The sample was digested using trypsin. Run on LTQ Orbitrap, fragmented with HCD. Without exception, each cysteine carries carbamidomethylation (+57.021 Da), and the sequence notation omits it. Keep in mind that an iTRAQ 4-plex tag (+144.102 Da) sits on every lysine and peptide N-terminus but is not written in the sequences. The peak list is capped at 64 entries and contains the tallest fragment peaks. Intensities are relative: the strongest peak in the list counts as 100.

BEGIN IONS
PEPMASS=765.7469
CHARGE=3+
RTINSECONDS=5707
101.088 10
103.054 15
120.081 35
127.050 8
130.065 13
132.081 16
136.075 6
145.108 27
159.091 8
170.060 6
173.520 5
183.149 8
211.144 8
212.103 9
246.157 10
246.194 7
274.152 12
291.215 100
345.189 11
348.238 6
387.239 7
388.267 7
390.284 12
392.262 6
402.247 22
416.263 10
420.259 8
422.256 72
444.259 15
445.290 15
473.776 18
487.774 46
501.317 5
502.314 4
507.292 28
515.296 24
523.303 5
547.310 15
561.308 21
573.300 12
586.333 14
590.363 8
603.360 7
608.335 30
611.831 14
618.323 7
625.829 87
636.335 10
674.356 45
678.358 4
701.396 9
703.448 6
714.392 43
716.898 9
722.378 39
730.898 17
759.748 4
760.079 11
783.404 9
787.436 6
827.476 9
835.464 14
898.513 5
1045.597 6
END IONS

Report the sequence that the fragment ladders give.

The precursor, m/z 765.7469 with charge state 3+, has neutral mass 2294.219 Da.

Reading from the C-terminal end, the y series starts at water plus a proton (19.018):
y1 291.215: +272.197 = K(+144.10)
y2 422.256: +131.041 = M
y3 608.335: +186.079 = W
y4 722.378: +114.043 = N
y5 835.464: +113.086 = L/I
y7 1045.597: +210.133 = a mass that would fit L/I + P
Remaining mass between the last y ion and MH+: 1249.63 = an unassigned stretch

b ions: N-terminus first, starting mass one proton (1.007):
b1 274.152: +273.145 = E with the terminal +144.10
b2 345.189: +71.037 = A
b3 444.259: +99.070 = V
b4 573.300: +129.041 = E

Given the precursor mass, the b ion at 573.300 and the y ion at 1045.597 break bonds that are 677.34 apart: an unassigned stretch

From these steps alone: EAVE{677.34}{210.133}LNWMK. L stands for leucine or isoleucine, which have the same mass.

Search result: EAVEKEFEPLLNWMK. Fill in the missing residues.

- K[iTRAQ4plex]EFE: calculated 677.351, observed 677.34
- PL: calculated 210.137, observed 210.133
The whole peptide comes to 2294.235 Da, against 2294.219 measured.

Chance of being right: 0.99
Peak assignments: {"291.215": "y1 +K", "422.256": "y2 +M", "608.335": "y3 +W", "722.378": "y4 +N", "835.464": "y5 +L", "1045.597": "y7 +PL", "523.303": "y7++", "274.152": "b1 +E", "345.189": "b2 +A", "444.259": "b3 +V", "573.300": "b4 +E", "487.774": "b6++ +KE", "561.308": "b7++ +F", "625.829": "b8++ +E", "674.356": "b9++ +P", "730.898": "b10++ +L", "787.436": "b11++ +L", "246.157": "a1", "416.263": "a3", "759.748": "precursor-H2O+++", "760.079": "precursor-NH3+++", "183.149": "PL-CO internal", "211.144": "PL internal", "402.247": "EK internal", "501.317": "VEK internal", "678.358": "EKEF internal", "120.081": "immonium F", "159.091": "immonium W", "145.108": "tag ion"}